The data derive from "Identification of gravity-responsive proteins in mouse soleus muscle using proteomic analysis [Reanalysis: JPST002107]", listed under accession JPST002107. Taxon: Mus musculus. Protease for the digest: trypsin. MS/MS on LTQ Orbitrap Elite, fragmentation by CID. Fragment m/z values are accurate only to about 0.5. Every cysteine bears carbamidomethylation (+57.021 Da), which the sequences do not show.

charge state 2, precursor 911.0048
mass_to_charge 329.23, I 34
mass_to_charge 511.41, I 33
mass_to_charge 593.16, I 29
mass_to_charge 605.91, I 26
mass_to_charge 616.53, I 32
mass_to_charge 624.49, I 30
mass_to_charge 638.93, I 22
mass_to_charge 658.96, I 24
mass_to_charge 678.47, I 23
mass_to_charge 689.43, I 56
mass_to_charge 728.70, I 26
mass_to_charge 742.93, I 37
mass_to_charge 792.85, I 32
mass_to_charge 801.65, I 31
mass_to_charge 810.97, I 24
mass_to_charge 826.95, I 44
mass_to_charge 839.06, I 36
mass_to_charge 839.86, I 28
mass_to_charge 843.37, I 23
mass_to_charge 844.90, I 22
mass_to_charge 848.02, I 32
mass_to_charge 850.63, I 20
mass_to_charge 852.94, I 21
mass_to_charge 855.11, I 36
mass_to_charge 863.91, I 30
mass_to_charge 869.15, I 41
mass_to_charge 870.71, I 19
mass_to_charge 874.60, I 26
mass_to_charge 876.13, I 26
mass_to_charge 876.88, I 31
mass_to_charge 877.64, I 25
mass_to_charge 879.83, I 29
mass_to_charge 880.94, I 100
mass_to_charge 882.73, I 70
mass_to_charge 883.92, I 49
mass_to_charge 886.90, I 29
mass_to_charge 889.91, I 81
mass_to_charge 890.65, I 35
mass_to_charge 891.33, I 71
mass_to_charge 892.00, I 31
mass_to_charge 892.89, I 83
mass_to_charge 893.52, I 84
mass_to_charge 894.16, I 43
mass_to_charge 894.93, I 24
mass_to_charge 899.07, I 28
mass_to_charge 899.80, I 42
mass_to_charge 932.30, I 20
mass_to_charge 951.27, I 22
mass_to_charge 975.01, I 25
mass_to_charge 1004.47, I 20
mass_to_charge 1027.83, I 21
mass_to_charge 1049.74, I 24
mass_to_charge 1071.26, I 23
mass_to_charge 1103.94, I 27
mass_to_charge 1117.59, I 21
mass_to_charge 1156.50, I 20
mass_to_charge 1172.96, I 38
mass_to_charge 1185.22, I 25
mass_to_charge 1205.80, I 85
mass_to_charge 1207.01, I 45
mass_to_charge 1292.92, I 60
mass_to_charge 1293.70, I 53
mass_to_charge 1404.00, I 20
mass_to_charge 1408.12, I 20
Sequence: [Carbamyl]-TLASLSPETSLFIIASK - 35% / none of these - 65%
Neutral mass: 1819.995 Da
What each peak is:
mass_to_charge 329.23, I 34, assignment b3+
mass_to_charge 511.41, I 33, assignment b5-H2O+
mass_to_charge 593.16, I 29, assignment n/a
mass_to_charge 605.91, I 26, assignment n/a
mass_to_charge 616.53, I 32, assignment b6+
mass_to_charge 624.49, I 30, assignment n/a
mass_to_charge 638.93, I 22, assignment n/a
mass_to_charge 658.96, I 24, assignment n/a
mass_to_charge 678.47, I 23, assignment y6+
mass_to_charge 689.43, I 56, assignment n/a
mass_to_charge 728.70, I 26, assignment n/a
mass_to_charge 742.93, I 37, assignment n/a
mass_to_charge 792.85, I 32, assignment n/a
mass_to_charge 801.65, I 31, assignment n/a
mass_to_charge 810.97, I 24, assignment n/a
mass_to_charge 826.95, I 44, assignment n/a
mass_to_charge 839.06, I 36, assignment y16++
mass_to_charge 839.86, I 28, assignment n/a
mass_to_charge 843.37, I 23, assignment n/a
mass_to_charge 844.90, I 22, assignment n/a
mass_to_charge 848.02, I 32, assignment n/a
mass_to_charge 850.63, I 20, assignment n/a
mass_to_charge 852.94, I 21, assignment n/a
mass_to_charge 855.11, I 36, assignment n/a
mass_to_charge 863.91, I 30, assignment n/a
mass_to_charge 869.15, I 41, assignment n/a
mass_to_charge 870.71, I 19, assignment n/a
mass_to_charge 874.60, I 26, assignment n/a
mass_to_charge 876.13, I 26, assignment n/a
mass_to_charge 876.88, I 31, assignment n/a
mass_to_charge 877.64, I 25, assignment n/a
mass_to_charge 879.83, I 29, assignment n/a
mass_to_charge 880.94, I 100, assignment n/a
mass_to_charge 882.73, I 70, assignment n/a
mass_to_charge 883.92, I 49, assignment n/a
mass_to_charge 886.90, I 29, assignment n/a
mass_to_charge 889.91, I 81, assignment n/a
mass_to_charge 890.65, I 35, assignment n/a
mass_to_charge 891.33, I 71, assignment n/a
mass_to_charge 892.00, I 31, assignment n/a
mass_to_charge 892.89, I 83, assignment n/a
mass_to_charge 893.52, I 84, assignment n/a
mass_to_charge 894.16, I 43, assignment n/a
mass_to_charge 894.93, I 24, assignment n/a
mass_to_charge 899.07, I 28, assignment n/a
mass_to_charge 899.80, I 42, assignment n/a
mass_to_charge 932.30, I 20, assignment n/a
mass_to_charge 951.27, I 22, assignment n/a
mass_to_charge 975.01, I 25, assignment n/a
mass_to_charge 1004.47, I 20, assignment n/a
mass_to_charge 1027.83, I 21, assignment n/a
mass_to_charge 1049.74, I 24, assignment n/a
mass_to_charge 1071.26, I 23, assignment n/a
mass_to_charge 1103.94, I 27, assignment n/a
mass_to_charge 1117.59, I 21, assignment n/a
mass_to_charge 1156.50, I 20, assignment n/a
mass_to_charge 1172.96, I 38, assignment n/a
mass_to_charge 1185.22, I 25, assignment n/a
mass_to_charge 1205.80, I 85, assignment y11+
mass_to_charge 1207.01, I 45, assignment n/a
mass_to_charge 1292.92, I 60, assignment y12+
mass_to_charge 1293.70, I 53, assignment n/a
mass_to_charge 1404.00, I 20, assignment b13+
mass_to_charge 1408.12, I 20, assignment n/a